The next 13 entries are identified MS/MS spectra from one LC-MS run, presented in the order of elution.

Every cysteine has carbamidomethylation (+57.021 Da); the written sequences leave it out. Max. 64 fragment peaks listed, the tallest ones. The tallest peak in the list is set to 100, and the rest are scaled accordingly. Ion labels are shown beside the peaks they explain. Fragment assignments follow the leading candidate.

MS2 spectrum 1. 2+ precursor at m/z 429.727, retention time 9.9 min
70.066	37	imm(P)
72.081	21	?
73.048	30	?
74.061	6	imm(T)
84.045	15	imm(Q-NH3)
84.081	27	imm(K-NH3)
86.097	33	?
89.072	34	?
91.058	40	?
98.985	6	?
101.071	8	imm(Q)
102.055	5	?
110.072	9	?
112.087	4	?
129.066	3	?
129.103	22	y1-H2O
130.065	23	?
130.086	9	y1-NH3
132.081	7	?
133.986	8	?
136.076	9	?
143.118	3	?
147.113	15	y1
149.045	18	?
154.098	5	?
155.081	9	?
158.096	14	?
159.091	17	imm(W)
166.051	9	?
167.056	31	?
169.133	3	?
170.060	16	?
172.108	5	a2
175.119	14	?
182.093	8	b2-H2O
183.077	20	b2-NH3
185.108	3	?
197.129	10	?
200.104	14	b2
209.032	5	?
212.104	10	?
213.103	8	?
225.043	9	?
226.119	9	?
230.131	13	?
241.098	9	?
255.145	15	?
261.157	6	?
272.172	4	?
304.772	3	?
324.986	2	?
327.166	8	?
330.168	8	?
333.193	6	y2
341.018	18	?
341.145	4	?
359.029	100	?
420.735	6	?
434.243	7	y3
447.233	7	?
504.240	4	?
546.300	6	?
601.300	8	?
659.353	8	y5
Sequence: AQPQTWK
Confidence: 85%

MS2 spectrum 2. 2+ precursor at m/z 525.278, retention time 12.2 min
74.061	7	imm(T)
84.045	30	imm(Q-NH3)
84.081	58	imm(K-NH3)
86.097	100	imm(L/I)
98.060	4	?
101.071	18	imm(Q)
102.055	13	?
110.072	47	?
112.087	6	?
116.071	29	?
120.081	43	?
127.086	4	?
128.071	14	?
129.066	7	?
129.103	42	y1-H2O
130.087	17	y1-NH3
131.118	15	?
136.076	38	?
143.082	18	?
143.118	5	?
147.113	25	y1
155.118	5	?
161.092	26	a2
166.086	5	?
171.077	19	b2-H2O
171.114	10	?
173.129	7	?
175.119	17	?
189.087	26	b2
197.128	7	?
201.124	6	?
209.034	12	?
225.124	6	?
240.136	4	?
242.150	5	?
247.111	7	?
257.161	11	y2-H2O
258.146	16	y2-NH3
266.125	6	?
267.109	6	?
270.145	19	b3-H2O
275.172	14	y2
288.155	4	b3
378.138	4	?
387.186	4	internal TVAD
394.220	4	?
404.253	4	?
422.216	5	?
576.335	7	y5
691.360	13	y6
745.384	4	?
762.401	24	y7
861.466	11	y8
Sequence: STVADTSIQK
Confidence: 99%

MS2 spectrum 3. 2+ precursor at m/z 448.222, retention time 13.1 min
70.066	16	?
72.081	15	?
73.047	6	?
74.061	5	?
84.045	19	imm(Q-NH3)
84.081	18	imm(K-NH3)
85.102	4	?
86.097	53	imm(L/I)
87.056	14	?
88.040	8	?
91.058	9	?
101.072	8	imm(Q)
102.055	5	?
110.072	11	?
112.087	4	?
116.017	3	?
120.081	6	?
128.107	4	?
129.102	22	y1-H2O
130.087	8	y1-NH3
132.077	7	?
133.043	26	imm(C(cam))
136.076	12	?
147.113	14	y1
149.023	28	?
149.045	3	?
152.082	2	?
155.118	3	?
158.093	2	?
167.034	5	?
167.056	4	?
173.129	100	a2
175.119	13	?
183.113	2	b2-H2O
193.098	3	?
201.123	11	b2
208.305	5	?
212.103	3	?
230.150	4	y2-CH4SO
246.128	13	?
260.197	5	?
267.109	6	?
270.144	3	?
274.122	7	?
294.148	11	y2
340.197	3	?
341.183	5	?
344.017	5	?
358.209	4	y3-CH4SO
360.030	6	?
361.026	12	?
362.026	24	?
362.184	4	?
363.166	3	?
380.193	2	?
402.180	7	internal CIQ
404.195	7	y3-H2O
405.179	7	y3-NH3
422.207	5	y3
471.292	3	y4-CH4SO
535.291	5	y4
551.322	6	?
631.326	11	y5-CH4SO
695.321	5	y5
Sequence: SLCIQM[Oxidation]K
Confidence: 99%

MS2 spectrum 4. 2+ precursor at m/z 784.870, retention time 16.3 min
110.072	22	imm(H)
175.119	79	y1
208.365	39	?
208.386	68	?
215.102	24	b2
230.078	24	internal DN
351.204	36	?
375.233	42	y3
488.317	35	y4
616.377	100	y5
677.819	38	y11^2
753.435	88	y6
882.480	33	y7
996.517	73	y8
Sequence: VDNDENEHQLSLR
Confidence: 99%

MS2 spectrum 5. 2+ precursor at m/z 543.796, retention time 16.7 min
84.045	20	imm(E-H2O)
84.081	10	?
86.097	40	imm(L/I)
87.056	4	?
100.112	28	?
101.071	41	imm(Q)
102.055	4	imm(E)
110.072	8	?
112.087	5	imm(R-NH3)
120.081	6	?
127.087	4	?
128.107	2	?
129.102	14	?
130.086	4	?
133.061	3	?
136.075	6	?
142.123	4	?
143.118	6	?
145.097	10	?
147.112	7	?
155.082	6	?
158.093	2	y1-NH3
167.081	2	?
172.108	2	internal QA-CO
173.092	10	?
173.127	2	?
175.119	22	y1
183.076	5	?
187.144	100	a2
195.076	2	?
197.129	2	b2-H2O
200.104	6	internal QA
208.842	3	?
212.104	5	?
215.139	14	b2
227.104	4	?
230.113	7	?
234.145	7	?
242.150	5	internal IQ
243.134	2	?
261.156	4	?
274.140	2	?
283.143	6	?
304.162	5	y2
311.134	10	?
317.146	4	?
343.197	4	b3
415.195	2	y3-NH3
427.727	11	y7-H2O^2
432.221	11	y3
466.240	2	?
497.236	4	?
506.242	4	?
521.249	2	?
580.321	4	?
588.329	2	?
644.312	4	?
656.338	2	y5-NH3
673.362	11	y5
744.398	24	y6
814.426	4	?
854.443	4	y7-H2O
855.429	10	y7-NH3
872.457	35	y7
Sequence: TIQAQLQER
Confidence: 90%

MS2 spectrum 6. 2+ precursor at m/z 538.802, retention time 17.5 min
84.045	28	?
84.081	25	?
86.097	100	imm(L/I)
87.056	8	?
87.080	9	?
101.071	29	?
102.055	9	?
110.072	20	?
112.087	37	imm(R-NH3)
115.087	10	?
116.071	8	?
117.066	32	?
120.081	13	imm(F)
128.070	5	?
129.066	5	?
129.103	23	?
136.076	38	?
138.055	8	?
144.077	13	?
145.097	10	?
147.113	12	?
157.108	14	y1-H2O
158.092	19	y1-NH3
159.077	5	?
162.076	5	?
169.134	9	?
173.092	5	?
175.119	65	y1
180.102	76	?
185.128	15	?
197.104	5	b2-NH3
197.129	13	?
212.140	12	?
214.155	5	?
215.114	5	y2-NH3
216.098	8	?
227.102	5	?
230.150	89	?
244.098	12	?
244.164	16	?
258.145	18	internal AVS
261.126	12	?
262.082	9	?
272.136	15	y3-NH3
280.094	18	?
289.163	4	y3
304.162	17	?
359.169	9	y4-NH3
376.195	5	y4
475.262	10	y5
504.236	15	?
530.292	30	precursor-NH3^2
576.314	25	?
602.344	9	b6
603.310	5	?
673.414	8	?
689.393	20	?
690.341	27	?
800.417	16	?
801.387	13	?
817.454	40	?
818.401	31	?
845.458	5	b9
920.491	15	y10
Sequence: RGFGIAVSGGR
Confidence: 99%

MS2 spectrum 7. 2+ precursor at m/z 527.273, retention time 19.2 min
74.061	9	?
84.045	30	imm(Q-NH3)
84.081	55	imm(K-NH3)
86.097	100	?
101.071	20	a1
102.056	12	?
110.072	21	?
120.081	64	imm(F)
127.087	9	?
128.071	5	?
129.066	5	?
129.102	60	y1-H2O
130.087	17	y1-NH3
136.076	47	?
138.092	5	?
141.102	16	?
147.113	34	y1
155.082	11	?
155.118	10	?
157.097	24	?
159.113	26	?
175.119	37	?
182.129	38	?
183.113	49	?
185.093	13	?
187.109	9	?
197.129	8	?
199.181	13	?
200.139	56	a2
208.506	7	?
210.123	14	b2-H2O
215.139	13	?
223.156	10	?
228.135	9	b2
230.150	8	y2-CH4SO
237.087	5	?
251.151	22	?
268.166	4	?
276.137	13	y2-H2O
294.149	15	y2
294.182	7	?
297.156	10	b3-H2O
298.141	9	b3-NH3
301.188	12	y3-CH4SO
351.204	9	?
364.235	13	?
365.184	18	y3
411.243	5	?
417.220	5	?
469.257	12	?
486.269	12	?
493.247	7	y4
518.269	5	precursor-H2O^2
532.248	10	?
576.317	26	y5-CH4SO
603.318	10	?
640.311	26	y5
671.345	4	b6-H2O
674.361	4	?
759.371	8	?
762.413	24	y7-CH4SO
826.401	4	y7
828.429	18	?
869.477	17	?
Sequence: QVSVFQAM[Oxidation]K
Confidence: 99%

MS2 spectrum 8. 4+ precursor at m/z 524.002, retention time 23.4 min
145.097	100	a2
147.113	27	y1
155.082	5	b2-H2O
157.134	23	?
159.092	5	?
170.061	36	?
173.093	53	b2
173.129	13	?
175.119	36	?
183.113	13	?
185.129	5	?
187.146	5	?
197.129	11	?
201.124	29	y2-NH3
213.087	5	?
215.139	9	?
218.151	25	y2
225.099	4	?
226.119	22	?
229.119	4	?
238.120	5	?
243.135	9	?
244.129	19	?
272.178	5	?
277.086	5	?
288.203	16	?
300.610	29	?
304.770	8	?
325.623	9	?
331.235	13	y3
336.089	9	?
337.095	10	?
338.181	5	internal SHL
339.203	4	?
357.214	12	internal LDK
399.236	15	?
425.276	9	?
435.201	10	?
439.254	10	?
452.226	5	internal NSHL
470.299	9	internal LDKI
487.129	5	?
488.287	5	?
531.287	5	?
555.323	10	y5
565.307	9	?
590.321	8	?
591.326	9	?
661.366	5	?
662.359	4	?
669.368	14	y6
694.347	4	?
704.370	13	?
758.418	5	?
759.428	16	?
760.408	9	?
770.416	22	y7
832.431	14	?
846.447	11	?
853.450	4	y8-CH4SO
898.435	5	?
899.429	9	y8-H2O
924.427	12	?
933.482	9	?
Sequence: TALDKIEEM[Oxidation]EM[Oxidation]TNSHLAK
Confidence: 90%

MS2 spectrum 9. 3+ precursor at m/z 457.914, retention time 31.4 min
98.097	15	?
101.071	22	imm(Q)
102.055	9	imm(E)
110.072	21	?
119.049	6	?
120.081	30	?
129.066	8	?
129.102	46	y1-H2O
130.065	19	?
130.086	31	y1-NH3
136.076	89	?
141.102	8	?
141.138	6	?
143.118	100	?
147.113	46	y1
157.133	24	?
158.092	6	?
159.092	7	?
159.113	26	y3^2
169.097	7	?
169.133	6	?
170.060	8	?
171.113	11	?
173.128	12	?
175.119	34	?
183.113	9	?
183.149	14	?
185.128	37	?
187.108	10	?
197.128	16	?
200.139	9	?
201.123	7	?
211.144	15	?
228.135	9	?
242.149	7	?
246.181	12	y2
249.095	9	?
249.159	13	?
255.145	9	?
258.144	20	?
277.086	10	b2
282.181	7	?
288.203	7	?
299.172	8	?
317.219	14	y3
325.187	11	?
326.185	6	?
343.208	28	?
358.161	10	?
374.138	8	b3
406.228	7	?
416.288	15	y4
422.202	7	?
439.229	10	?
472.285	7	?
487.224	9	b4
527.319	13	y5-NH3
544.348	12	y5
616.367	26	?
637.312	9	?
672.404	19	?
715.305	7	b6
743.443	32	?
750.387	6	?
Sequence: M[Oxidation]EPLNNLQVAVK
Confidence: 99%

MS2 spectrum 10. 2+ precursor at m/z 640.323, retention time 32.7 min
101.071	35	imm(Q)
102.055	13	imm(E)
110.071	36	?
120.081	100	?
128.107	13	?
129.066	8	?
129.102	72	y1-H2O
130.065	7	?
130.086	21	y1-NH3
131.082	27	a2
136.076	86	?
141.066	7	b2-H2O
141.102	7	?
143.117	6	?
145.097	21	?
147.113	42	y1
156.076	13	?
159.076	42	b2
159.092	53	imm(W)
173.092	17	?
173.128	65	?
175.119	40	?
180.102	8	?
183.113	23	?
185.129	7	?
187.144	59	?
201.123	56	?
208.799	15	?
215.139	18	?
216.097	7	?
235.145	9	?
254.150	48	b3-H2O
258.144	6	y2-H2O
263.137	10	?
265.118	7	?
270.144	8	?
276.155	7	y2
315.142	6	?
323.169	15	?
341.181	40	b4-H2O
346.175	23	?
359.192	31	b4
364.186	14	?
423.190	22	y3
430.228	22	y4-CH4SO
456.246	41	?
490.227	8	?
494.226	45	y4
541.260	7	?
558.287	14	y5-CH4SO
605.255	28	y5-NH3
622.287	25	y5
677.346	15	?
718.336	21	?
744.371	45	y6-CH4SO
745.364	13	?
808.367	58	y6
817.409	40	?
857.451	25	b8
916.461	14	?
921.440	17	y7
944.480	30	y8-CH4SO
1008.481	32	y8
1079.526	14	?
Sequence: ASLSLWQAM[Oxidation]EK
Confidence: 99%

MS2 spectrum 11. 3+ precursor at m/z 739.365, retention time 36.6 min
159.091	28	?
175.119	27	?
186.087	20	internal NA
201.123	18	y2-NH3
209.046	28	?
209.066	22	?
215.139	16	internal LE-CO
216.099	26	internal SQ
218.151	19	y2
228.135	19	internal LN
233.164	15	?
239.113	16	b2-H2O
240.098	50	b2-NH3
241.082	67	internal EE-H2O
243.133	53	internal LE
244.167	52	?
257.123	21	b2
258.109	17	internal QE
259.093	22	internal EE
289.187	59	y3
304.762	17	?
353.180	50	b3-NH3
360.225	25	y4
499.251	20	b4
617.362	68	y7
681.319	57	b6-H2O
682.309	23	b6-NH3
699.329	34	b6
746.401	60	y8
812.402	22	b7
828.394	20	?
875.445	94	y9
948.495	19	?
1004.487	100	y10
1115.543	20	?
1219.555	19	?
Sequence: QQLEEALNASQEEEGSLAAAK
Confidence: 99%

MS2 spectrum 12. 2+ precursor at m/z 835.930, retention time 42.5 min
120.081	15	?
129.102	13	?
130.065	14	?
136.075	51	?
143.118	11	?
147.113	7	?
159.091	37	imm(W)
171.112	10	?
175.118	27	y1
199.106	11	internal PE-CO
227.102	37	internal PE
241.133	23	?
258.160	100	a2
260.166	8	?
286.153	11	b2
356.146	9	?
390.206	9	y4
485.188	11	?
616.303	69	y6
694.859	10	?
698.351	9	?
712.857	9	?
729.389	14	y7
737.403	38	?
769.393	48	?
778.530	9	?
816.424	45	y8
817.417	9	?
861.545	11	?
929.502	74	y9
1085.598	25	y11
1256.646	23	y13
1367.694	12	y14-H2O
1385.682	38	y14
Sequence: WVEGNGVLSLPEGTGR
Confidence: 99%

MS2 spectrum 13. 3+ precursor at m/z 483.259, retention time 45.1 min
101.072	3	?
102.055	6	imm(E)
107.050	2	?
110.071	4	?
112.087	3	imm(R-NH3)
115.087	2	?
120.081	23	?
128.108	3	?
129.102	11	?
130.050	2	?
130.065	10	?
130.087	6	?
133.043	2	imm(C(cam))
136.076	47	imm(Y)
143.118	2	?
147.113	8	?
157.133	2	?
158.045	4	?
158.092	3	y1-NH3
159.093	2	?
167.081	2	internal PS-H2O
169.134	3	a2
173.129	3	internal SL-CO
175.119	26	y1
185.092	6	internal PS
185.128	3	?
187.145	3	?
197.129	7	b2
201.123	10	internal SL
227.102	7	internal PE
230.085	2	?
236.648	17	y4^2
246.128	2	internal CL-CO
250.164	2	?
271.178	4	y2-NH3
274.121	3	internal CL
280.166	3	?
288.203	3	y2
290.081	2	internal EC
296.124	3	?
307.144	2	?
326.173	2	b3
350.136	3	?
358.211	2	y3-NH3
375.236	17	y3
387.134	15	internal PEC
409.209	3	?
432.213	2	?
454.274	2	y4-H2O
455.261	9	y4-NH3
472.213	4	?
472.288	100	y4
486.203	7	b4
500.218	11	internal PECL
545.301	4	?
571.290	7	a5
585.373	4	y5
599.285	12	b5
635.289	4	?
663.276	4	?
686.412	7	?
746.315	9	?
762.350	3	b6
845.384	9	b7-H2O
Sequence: VPECLYTLPSLR
Confidence: 99%

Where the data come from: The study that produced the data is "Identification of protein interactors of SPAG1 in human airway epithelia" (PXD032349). The origin of the sample is Homo sapiens. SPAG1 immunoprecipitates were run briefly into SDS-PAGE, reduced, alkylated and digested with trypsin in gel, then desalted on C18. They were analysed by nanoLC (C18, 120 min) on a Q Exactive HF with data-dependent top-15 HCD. enzyme=trypsin. MS/MS on Q Exactive HF, fragmentation by HCD.